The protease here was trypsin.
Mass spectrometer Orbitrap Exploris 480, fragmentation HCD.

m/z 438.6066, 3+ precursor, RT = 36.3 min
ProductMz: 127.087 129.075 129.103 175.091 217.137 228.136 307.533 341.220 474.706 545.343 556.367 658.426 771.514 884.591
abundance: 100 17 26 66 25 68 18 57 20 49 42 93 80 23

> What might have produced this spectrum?
AMLNLILEIRK, 0.99

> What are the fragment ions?
658.426 y5; 771.514 y6; 228.136 int(LN); 175.091 a2; 341.220 int(LNL); 545.343 y4; 556.367 y9++; 129.103 y1-H2O; 884.591 y7

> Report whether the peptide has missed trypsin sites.
1, after R10.